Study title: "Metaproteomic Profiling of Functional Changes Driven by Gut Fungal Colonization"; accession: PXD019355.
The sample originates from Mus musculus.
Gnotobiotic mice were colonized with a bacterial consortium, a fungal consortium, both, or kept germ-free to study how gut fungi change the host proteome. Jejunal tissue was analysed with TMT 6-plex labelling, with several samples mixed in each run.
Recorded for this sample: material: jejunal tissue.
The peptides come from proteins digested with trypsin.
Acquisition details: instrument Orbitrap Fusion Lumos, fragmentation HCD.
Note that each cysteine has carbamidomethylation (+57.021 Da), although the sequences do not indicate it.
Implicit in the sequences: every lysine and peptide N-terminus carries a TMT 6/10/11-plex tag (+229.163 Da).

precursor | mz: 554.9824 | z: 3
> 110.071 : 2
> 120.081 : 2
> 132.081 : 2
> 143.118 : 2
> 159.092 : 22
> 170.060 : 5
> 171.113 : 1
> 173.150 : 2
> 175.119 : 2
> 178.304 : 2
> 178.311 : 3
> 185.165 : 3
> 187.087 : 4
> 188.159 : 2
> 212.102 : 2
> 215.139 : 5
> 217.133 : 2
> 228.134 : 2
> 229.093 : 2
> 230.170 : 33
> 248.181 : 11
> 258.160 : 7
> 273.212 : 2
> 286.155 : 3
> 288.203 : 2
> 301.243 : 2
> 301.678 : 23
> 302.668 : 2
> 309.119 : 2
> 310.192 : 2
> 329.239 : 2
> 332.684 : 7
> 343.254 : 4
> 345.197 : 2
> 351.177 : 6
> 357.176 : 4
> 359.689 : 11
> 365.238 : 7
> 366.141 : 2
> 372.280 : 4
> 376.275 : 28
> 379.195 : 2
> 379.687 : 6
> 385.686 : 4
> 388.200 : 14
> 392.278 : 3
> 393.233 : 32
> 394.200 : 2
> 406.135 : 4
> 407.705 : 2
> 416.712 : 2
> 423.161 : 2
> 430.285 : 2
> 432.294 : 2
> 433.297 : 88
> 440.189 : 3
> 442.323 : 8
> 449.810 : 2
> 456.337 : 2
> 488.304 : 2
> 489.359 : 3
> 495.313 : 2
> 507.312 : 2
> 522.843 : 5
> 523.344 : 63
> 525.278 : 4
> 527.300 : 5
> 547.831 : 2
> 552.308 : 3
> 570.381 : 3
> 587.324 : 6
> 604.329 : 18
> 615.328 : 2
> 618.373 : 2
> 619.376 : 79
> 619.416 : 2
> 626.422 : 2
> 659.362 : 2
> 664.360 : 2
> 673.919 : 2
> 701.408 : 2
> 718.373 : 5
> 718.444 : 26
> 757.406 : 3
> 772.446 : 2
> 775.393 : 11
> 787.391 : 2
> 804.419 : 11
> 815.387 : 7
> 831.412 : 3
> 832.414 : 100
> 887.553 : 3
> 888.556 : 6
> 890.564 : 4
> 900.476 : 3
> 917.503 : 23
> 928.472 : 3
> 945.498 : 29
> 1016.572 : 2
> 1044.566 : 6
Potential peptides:
  YPNNGGIVWGK	near certain, 99%
Modifications: only the fixed ones
Theoretical neutral mass: 1661.9295 Da
Precursor mass error: -2.5 ppm
Organism: Mus musculus
Order taken from the database: P2-N3
Fragment annotation: 832.414: b6; 433.297: y2; 619.376: y3; 230.170: tag ion; 393.233: b1; 945.498: b7; 376.275: y1; 718.444: y4; 917.503: a7; 301.678: y3-NH3 2+; 159.092: W immonium; 604.329: b3; 804.419: a6; 775.393: b5; 365.238: a1; 815.387: b6-NH3; 258.160: internal VW-CO; 1044.566: b8; 888.556: y6; 718.373: b4; 286.155: internal VW; 928.472: b7-NH3; 440.189: internal PNNGG; 228.134: internal GGI; 310.192: y3 2+; 212.102: internal PN; 143.118: internal GI-CO; 229.093: internal NN; 1016.572: a8; 171.113: internal GI